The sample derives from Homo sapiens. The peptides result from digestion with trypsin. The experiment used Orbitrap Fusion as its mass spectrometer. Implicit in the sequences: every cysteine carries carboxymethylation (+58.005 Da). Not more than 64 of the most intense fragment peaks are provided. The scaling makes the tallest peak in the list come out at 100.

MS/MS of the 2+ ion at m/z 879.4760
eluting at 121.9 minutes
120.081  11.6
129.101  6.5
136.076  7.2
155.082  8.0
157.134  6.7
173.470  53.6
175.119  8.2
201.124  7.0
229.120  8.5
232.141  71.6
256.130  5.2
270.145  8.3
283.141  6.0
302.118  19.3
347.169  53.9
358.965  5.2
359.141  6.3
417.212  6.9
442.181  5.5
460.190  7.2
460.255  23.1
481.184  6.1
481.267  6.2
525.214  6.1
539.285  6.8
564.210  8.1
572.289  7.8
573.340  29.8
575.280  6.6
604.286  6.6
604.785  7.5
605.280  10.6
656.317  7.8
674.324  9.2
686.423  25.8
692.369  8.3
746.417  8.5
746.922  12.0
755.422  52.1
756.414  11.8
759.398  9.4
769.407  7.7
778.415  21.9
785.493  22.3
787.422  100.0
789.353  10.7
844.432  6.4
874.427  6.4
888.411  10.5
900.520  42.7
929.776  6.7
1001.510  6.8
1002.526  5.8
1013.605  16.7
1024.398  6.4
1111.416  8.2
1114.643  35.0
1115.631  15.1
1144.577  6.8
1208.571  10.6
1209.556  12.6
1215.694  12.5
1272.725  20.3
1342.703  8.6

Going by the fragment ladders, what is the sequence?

Given a precursor m/z of 879.4760 and a charge of 2+, the neutral mass equals 1756.937 Da.

Starting from water plus a proton (19.018), the y series reads from the C-terminus:
y1 175.119: +156.101 = R
y2 232.141: +57.022 = G
y3 347.169: +115.028 = perhaps D
y4 460.255: +113.086 = L/I
y5 573.340: +113.085 = L/I
y6 686.423: +113.083 = L/I
y7 785.493: +99.070 = V
y8 900.520: +115.027 = D
y9 1013.605: +113.085 = L/I
y10 1114.643: +101.038 = T
y11 1215.694: +101.051 = T
y12 1272.725: +57.031 = G
Taking the last y ion from MH+ leaves 485.22 = a gap (residues unknown)

Together the steps give (485.22 Da)GTTLDVLLL(115.028 Da)GR, with each open stretch written as its mass. Leu and Ile weigh the same, so both are written L.

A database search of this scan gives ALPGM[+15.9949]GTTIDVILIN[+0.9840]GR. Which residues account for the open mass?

485.22 = ALPGM[+15.9949] (calculated 485.231)
115.028 = N[+0.9840] (calculated 115.027)
The peptide's calculated mass is 1756.939 Da.

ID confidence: almost certain
What each peak is: 155.082 [internal-PG], 157.134 [a2+], 175.119 [y1+], 201.124 [internal-ID-CO], 229.120 [internal-ID], 232.141 [y2+], 302.118 [internal-PGM[+15.9949]], 347.169 [y3+], 359.141 [internal-PGM[+15.9949]G], 460.190 [internal-PGM[+15.9949]GT], 460.255 [y4+], 573.340 [y5+], 686.423 [y6+], 755.422 [y15-CH4SO++], 778.415 [y15-H2O++], 785.493 [y7+], 787.422 [y15++], 900.520 [y8+], 1013.605 [y9+], 1114.643 [y10+], 1215.694 [y11+], 1272.725 [y12+]